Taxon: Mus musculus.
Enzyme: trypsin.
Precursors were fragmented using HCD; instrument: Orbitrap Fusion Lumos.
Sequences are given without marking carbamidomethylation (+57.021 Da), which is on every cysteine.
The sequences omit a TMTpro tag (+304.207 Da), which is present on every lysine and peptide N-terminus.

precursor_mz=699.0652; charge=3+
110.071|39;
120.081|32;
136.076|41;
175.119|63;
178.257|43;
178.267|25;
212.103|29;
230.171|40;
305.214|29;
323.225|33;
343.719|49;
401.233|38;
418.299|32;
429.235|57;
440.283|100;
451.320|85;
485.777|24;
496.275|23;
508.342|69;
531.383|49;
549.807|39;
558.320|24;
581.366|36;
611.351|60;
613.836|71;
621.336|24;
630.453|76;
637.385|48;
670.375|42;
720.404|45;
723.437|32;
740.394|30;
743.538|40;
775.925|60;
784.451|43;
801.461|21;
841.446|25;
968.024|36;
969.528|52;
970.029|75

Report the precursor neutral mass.
By the relation M = (m/z − 1.00728) × 3, M is 2094.174 Da.

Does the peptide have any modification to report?
Nope.

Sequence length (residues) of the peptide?
The peptide is 15 residues long.

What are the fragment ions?
y1+ +R = 175.119; y5++ = 343.719; y6+ +D = 801.461; y6++ = 401.233; b1+ +L = 418.299; b2+ +L = 531.383; b3+ +V = 630.453; b4+ +L = 743.538; immonium Y = 136.076; intact tag = 305.214

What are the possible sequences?
LLVLYSGEDDELLRR
Assignment confidence: secure, 99%

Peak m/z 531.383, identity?
m/z 531.383 represents b2+, namely the first 2 residues (LL), charge 1+.